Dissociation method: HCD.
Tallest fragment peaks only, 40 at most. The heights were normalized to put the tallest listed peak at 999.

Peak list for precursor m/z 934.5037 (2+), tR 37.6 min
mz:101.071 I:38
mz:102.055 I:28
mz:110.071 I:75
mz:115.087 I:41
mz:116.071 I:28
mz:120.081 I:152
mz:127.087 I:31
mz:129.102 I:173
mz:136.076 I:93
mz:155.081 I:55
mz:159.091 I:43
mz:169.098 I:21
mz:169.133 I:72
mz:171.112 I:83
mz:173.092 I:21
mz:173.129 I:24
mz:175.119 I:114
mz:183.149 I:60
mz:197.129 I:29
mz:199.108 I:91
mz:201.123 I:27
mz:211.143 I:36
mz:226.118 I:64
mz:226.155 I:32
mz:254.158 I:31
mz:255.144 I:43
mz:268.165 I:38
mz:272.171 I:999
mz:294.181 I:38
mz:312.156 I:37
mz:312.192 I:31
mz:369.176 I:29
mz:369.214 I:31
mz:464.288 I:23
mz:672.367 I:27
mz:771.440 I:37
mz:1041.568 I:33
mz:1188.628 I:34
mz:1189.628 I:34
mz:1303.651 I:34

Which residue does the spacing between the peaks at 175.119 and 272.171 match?
The step is 97.052; proline (P) has residue mass 97.053 and matches it.

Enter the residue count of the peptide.
Its length is 18 residues.

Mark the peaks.
y1 175.119, y2 272.171, y6 672.367, y7 771.440, y10 1041.568, y11 1188.628, b2 199.108, b3 312.192, b4 369.214, y2-NH3 255.144, b3-H2O 294.181, a2 171.112, int(GP-CO) 127.087, int(GP) 155.081, int(PV-CO) 169.133, int(AT) 173.092, int(PL-CO) 183.149, int(PV) 197.129, int(PL) 211.143, int(PLG) 268.165, int(PVD) 312.156, int(GPVD) 369.176, int(PLGPV) 464.288, imm. F 120.081, y11 isotope 1189.628

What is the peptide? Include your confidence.
TPLGPVDFGNVVATLDPR [0.99]

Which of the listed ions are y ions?
y1, y2, y6, y7, y10 and y11.

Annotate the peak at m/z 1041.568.
m/z 1041.568 represents y10, namely the last 10 residues (GNVVATLDPR), charge 1+.

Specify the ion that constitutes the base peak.
Ion y2 is the peak at m/z 272.171: the last 2 residues (PR), charge 1+.